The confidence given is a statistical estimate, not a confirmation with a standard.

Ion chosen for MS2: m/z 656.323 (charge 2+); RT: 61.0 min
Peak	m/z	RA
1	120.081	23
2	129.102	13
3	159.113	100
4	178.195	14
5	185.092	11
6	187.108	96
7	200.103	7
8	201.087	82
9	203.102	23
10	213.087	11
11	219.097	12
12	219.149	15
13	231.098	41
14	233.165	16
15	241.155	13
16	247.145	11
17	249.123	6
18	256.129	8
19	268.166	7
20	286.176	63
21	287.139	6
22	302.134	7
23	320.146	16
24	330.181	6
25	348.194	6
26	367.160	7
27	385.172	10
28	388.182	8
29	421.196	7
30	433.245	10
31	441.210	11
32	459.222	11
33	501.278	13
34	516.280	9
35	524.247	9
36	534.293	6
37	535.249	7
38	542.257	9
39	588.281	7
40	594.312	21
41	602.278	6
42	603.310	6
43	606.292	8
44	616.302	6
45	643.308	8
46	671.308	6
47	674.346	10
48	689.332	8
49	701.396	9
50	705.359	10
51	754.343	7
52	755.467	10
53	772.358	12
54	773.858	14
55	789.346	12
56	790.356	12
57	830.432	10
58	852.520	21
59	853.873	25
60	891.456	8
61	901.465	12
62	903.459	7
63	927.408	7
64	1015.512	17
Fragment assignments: y2 (219.097), y3 (320.146), y4 (421.196), b2 (187.108), b3 (286.176), b4 (433.245), b5 (534.293), b9 (891.456), y2-H2O (201.087), y3-H2O (302.134), y6-H2O (602.278), b3-H2O (268.166), b5-H2O (516.280), b6-H2O (603.310), b7-H2O (674.346), a2 (159.113), int. TT-H2O (185.092), int. AQ (200.103), int. TT (203.102), int. TE-H2O (213.087), int. VF-CO (219.149), int. TE (231.098), int. VF (247.145), int. FT (249.123), int. VFT-H2O (330.181), int. VFT (348.194), int. TSAQ (388.182), imm(F) (120.081)
Interpretation: SVVFTSAQATTEA
Probability correct: 0.99
Elemental formula: C56H90N14O22
Intensity explained: 61%
Backbone bonds with an ion: 7 of 12
Protein match: Carbonic anhydrase 14 (CA14, Q9ULX7)
Residues: 325-337
Neutral mass: 1310.631 Da
Order not fixed by the main ion series: S1-V2, S6-A9, E12-A13

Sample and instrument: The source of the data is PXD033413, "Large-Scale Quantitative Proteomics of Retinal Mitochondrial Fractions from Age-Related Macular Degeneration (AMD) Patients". In terms of species, the sample is from Homo sapiens. The sample: material: retinal pigment epithelium, organelle-enriched fraction; clinical group: no AMD (Minnesota Grading System stage 1). Enzyme: trypsin. The measurements were made on Orbitrap Fusion Lumos.